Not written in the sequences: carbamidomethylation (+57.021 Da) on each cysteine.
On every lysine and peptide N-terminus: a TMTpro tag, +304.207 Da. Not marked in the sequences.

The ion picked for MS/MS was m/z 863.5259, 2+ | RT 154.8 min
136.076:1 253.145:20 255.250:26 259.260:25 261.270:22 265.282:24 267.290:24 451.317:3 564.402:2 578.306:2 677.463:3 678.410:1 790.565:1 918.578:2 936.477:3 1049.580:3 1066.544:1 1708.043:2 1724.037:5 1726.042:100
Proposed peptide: ASDVMQLLLK (fairly high, 90%)
Precursor error: +1.0 ppm
Explained intensity: 41%
Bond coverage: 4 of 9
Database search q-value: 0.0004
Precursor neutral mass: 1725.037 Da
Specificity: one end was not made by the enzyme
Ion assignments:
136.076 1 n/a
253.145 20 n/a
255.250 26 n/a
259.260 25 n/a
261.270 22 n/a
265.282 24 n/a
267.290 24 n/a
451.317 3 y1
564.402 2 y2
578.306 2 b3
677.463 3 n/a
678.410 1 n/a
790.565 1 y4
918.578 2 n/a
936.477 3 b6
1049.580 3 n/a
1066.544 1 n/a
1708.043 2 n/a
1724.037 5 n/a
1726.042 100 parent

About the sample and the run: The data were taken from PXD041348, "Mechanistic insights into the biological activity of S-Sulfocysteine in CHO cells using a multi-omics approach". The sample was sourced from Cricetulus griseus. Experimental condition: run type: fraction series; strain: CHO-K1 GS; material: cells; extract: tryptic peptides, high pH reversed-phase fraction; fraction: fraction 4. Proteins were cut into peptides with trypsin. Spectra were acquired on timsTOF Pro.